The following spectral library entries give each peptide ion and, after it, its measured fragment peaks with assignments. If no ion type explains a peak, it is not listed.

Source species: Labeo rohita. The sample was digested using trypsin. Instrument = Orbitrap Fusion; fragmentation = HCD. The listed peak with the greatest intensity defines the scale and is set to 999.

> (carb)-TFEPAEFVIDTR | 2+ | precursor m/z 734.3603
102.05 14 imm(E)
120.08 374 imm(F)
141.10 46 internal PA-CO
145.06 29 b(1)
169.10 79 internal PA
175.12 33 y(1)
201.09 25 internal AE
249.12 169 internal FE-CO
274.12 432 b(2)-H2O
276.16 322 y(2)
277.12 143 internal FE
280.13 11 internal EPA-H2O
292.13 49 b(2)
298.14 107 internal EPA
374.17 14 y(3)-NH3
391.19 61 y(3)
393.17 17 a(3)
421.17 41 b(3)
445.21 54 internal FEPA
504.27 92 y(4)
524.27 181 y(9)^2+
544.27 33 internal PAEFV
603.34 102 y(5)
657.35 14 internal PAEFVI
750.41 170 y(6)
879.45 136 y(7)
950.49 103 y(8)
1030.52 17 y(9)-NH3
1047.54 999 y(9)
1077.52 15 b(9)
1158.58 26 y(10)-H2O
1159.56 18 y(10)-NH3
1176.58 68 y(10)
P(correct): 90%

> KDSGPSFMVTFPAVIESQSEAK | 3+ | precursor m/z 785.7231
104.05 63 imm(M)
120.08 999 imm(F)
129.10 294 y(1)-H2O
130.09 137 y(1)-NH3
147.11 211 y(1)
201.12 107 y(2)-NH3
218.15 106 y(2)
268.16 160 internal PAV
434.22 115 y(4)
562.28 168 y(5)
579.80 272 y(11)^2+
649.31 214 y(6)
719.33 258 b(7)
778.36 329 y(7)
850.39 256 b(8)
891.43 555 y(8)
949.43 179 b(9)
990.50 413 y(9)
1032.47 305 b(10)-H2O
1050.48 185 b(10)
1061.53 268 y(10)
1158.59 655 y(11)
1197.55 240 b(11)
1198.56 247 b(11) isotope
1277.59 240 b(12)-NH3
P(correct): 99%

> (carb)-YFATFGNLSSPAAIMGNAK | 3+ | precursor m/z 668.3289
120.08 502 imm(F)
129.10 108 y(1)-H2O
136.07 504 imm(Y)
141.10 99 internal PA-CO
147.11 70 y(1)
169.10 197 internal PA
172.07 156 internal GN
179.08 999 a(1)
207.07 646 b(1)
218.15 77 y(2)
240.13 156 internal PAA
256.13 80 internal SPA
285.15 105 internal GNL
302.15 166 internal FAT-H2O
319.14 134 internal FGN
320.16 112 internal FAT
332.19 87 y(3)
353.21 74 internal PAAI
354.14 746 b(2)
389.21 388 y(4)
425.18 290 b(3)
432.22 66 internal FGNL
436.73 539 y(9)^2+
484.25 59 internal PAAIM
503.23 72 y(5)-NH3
508.22 290 b(4)-H2O
520.25 642 y(5)
526.23 139 b(4)
633.33 290 y(6)
655.29 113 b(5)-H2O
704.37 504 y(7)
775.40 277 y(8)
872.46 871 y(9)
942.47 77 y(10)-NH3
957.44 85 b(8)
958.44 91 b(8) isotope
959.49 393 y(10)
1046.52 592 y(11)
P(correct): 90%